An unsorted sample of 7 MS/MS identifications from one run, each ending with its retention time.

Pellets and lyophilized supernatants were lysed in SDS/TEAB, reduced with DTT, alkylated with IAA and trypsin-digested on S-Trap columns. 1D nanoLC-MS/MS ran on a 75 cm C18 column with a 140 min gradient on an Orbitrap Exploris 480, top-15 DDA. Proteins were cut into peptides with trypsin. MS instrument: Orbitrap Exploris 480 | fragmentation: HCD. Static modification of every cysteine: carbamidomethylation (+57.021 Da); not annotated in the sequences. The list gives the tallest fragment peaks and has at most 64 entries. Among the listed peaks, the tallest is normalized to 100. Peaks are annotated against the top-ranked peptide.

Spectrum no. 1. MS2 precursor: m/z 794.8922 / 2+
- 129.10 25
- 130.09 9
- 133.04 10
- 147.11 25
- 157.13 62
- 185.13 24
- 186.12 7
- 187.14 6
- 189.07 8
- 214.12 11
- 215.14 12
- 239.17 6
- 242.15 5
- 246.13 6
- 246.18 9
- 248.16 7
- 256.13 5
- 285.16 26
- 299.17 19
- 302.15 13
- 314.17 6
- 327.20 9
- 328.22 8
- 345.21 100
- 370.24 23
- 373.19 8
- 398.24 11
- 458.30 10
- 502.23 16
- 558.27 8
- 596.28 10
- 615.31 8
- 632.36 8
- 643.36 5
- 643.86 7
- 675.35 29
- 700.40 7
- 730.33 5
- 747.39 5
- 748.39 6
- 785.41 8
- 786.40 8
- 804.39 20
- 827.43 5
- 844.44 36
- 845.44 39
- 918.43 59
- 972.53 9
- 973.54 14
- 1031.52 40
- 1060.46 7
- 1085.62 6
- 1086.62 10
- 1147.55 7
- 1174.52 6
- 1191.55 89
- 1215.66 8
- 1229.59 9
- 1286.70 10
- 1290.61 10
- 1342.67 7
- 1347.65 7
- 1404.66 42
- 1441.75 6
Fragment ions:
m/z 129.10: y(1)-H2O
m/z 130.09: y(1)-NH3
m/z 133.04: imm. C(cam)
m/z 147.11: y(1)
m/z 157.13: a(2)
m/z 185.13: b(2)
m/z 214.12: int GGV
m/z 242.15: b(3)
m/z 248.16: y(2)
m/z 299.17: b(4)
m/z 327.20: y(3)-H2O
m/z 345.21: y(3)
m/z 370.24: a(5)
m/z 373.19: int VCL
m/z 398.24: b(5)
m/z 458.30: y(4)
m/z 558.27: b(6)
m/z 596.28: y(10)(2+)
m/z 675.35: y(6)
m/z 804.39: y(7)
m/z 918.43: y(8)
m/z 1031.52: y(9)
m/z 1174.52: y(10)-NH3
m/z 1191.55: y(10)
m/z 1290.61: y(11)
m/z 1347.65: y(12)
m/z 1404.66: y(13)
Possible peptides:
  AIGGVCLNEGCIPTK (0.99)
Retention time: 65.0 min

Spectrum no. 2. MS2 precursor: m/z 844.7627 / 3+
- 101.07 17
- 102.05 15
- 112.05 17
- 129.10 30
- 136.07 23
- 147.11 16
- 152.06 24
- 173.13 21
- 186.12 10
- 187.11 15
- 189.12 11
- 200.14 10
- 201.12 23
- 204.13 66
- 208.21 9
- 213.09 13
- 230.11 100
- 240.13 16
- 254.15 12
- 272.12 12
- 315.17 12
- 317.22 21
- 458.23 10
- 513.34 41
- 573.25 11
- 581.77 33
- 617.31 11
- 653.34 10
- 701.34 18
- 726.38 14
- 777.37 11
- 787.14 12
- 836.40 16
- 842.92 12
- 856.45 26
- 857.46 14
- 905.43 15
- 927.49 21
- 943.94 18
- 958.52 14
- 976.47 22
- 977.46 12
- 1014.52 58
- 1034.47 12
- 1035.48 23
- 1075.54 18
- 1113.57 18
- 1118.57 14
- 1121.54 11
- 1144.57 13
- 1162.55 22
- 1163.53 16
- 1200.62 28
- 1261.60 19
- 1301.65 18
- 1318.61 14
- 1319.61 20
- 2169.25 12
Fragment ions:
m/z 101.07: imm. Q
m/z 102.05: imm. E
m/z 129.10: a(2)
m/z 136.07: imm. Y
m/z 147.11: y(1)
m/z 186.12: y(2)-H2O
m/z 187.11: y(2)-NH3
m/z 204.13: y(2)
m/z 213.09: int DP
m/z 272.12: b(3)
m/z 317.22: y(3)
m/z 513.34: y(5)
m/z 573.25: b(10)-NH3(2+)
m/z 581.77: b(10)(2+)
m/z 701.34: b(13)-H2O(2+)
m/z 856.45: y(8)
m/z 905.43: b(8)
m/z 927.49: y(9)
m/z 943.94: b(18)-H2O(2+)
m/z 1014.52: y(10)
m/z 1034.47: b(9)
m/z 1113.57: y(11)
m/z 1200.62: y(12)
m/z 1261.60: b(11)
Possible peptides:
  VGDNYDKIEQVASVSANNDPVIGK (0.90)
Retention time: 124.2 min

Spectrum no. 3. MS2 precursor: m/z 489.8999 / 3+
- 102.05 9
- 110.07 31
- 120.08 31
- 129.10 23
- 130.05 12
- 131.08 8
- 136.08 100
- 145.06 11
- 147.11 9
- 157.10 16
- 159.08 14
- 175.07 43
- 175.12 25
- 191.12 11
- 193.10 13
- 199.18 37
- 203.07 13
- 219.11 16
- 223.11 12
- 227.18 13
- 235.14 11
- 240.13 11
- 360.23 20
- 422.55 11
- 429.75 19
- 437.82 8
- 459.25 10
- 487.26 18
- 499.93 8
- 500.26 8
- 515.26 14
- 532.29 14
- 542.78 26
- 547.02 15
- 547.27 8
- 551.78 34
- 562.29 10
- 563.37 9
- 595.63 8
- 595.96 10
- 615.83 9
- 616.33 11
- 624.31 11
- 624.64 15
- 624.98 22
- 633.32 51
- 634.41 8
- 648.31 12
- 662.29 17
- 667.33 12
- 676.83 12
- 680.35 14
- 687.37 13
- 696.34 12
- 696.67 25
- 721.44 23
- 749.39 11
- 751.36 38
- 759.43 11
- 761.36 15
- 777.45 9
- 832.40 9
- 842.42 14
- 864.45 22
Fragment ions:
m/z 102.05: imm. E
m/z 110.07: imm. H
m/z 120.08: imm. F
m/z 131.08: int SA-CO
m/z 136.08: imm. Y
m/z 159.08: int SA
m/z 175.07: a(2)
m/z 175.12: y(1)
m/z 191.12: int AF-CO
m/z 203.07: b(2)
m/z 219.11: int AF
m/z 422.55: y(10)(3+)
m/z 429.75: y(7)(2+)
m/z 487.26: y(8)(2+)
m/z 542.78: y(9)-H2O(2+)
m/z 551.78: y(9)(2+)
m/z 563.37: y(4)
m/z 624.31: y(10)-H2O(2+)
m/z 633.32: y(10)(2+)
m/z 634.41: y(5)
m/z 676.83: y(11)(2+)
m/z 721.44: y(6)
Possible peptides:
  DSYEDHSAFLKR (0.99)
Retention time: 43.8 min

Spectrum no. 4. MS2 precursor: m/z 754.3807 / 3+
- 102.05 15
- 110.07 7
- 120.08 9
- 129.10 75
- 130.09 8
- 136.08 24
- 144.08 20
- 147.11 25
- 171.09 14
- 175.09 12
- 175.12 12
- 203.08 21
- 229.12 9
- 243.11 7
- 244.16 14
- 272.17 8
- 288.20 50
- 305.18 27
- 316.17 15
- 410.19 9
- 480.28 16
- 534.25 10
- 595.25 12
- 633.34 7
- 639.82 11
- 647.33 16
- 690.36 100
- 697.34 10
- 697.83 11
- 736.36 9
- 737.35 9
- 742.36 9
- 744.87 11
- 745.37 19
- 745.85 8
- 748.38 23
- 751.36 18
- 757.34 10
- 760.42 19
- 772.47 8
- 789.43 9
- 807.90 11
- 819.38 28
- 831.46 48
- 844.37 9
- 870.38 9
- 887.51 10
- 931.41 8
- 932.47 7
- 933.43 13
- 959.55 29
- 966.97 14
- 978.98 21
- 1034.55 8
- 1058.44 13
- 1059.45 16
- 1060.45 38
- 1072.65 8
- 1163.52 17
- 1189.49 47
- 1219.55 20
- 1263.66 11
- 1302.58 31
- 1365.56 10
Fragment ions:
m/z 102.05: imm. E
m/z 129.10: y(1)-H2O
m/z 130.09: y(1)-NH3
m/z 147.11: y(1)
m/z 305.18: y(3)
m/z 480.28: y(9)(2+)
m/z 534.25: y(5)
m/z 595.25: b(11)(2+)
m/z 647.33: y(6)
m/z 742.36: b(14)-H2O(2+)
m/z 748.38: parent-H2O(3+)
m/z 751.36: b(14)(2+)
m/z 757.34: b(7)
m/z 760.42: y(7)
m/z 807.90: b(15)(2+)
m/z 831.46: y(8)
m/z 844.37: b(8)
m/z 931.41: b(9)
m/z 959.55: y(9)
m/z 978.98: b(18)(2+)
m/z 1060.45: b(10)
m/z 1072.65: y(10)
m/z 1189.49: b(11)
m/z 1302.58: b(12)
Possible peptides:
  AREAAEESSEEIKALLNDGTK (0.99)
Retention time: 63.3 min

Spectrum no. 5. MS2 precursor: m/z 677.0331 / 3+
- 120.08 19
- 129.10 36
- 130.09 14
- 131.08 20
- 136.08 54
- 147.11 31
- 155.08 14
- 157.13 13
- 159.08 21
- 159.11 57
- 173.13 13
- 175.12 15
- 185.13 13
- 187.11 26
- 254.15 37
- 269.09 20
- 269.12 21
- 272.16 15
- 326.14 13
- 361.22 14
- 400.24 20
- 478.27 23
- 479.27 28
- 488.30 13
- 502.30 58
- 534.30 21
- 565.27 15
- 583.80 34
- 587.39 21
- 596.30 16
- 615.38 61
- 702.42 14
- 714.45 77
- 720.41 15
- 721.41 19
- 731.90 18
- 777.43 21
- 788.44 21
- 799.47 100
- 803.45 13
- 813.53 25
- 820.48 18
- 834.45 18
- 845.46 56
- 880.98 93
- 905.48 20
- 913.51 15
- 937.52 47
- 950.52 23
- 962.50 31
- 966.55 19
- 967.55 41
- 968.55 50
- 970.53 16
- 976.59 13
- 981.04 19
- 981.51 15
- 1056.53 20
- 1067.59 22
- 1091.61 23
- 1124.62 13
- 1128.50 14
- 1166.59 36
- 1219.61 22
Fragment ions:
m/z 175.12: y(1)
m/z 269.12: int PGN
m/z 361.22: y(3)
m/z 400.24: y(7)(2+)
m/z 534.30: y(10)(2+)
m/z 565.27: b(5)
m/z 587.39: y(5)
m/z 702.42: y(6)
m/z 777.43: b(7)
m/z 799.47: y(7)
m/z 834.45: b(8)
m/z 845.46: y(17)-NH3(2+)
m/z 905.48: b(9)
m/z 913.51: y(8)
m/z 962.50: b(10)
m/z 970.53: y(9)
m/z 1067.59: y(10)
Possible peptides:
  QGHIEIVGAGPGNPDLISVR (0.99)
Retention time: 72.1 min

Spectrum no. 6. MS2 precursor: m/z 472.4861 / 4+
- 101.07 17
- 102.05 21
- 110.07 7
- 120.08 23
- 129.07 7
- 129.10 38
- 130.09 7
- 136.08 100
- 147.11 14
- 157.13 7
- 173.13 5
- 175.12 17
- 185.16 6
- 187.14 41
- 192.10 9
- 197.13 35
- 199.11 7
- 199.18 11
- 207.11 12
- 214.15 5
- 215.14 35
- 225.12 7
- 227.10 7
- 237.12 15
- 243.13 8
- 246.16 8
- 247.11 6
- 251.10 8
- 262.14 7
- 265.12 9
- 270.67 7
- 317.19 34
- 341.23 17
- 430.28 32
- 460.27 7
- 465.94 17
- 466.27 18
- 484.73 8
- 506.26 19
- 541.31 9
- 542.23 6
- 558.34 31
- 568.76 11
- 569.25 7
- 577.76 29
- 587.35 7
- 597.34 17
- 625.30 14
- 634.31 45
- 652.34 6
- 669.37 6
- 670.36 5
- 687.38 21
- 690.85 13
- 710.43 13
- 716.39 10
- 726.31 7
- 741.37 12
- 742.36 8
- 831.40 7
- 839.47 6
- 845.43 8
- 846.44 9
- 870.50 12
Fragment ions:
m/z 102.05: a(1)
m/z 110.07: imm. H
m/z 120.08: imm. F
m/z 129.10: y(1)-H2O
m/z 130.09: y(1)-NH3
m/z 136.08: imm. Y
m/z 147.11: y(1)
m/z 199.11: int TP
m/z 215.14: a(2)
m/z 225.12: b(2)-H2O
m/z 237.12: int YT-CO
m/z 243.13: b(2)
m/z 247.11: int YT-H2O
m/z 262.14: y(2)
m/z 265.12: int YT
m/z 484.73: y(8)(2+)
m/z 506.26: y(4)
m/z 568.76: y(10)-H2O(2+)
m/z 569.25: y(10)-NH3(2+)
m/z 577.76: y(10)(2+)
m/z 625.30: y(11)-H2O(2+)
m/z 634.31: y(11)(2+)
m/z 690.85: y(12)(2+)
m/z 741.37: y(13)(2+)
m/z 831.40: y(7)
Possible peptides:
  ELYTIIADHSHTPFDK (0.99)
Likely co-fragmented peptide: QLKPFLEQLAAR/3 at m/z 471.94, with y(1) 175.12, y(2) 246.16, y(3) 317.19, y(4) 430.28, y(5) 558.34, y(6) 687.38
Retention time: 68.2 min

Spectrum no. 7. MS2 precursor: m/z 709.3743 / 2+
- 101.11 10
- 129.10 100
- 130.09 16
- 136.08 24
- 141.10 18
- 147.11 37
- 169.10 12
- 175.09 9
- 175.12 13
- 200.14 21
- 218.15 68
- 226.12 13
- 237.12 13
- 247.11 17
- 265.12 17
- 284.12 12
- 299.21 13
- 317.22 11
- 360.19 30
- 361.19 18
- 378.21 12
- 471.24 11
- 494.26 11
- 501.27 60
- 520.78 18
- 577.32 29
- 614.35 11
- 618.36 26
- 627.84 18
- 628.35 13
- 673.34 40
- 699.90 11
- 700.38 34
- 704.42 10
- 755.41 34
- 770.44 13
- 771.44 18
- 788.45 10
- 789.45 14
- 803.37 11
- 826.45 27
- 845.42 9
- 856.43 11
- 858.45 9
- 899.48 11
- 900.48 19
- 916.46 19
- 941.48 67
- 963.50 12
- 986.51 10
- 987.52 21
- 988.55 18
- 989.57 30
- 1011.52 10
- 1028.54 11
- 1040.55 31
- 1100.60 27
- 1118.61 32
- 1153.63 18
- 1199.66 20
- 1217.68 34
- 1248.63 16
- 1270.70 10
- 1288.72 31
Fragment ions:
m/z 136.08: imm. Y
m/z 175.12: y(1)
m/z 237.12: a(2)
m/z 247.11: b(2)-H2O
m/z 265.12: b(2)
m/z 360.19: b(3)-H2O
m/z 378.21: b(3)
m/z 471.24: y(9)(2+)
m/z 520.78: y(10)(2+)
m/z 577.32: y(11)(2+)
m/z 618.36: y(6)
m/z 627.84: y(12)(2+)
m/z 755.41: y(7)
m/z 826.45: y(8)
m/z 941.48: y(9)
m/z 1040.55: y(10)
m/z 1153.63: y(11)
Possible peptides:
  YTLVDAHSATALR (0.99)
Likely co-fragmented peptide: KAVESLTQELVAK/2 at m/z 708.41, with y(1) 147.11, b(2) 200.14, y(2) 218.15, b(3) 299.21, y(3) 317.22, y(7) 788.45, b(9) 986.51
Retention time: 54.0 min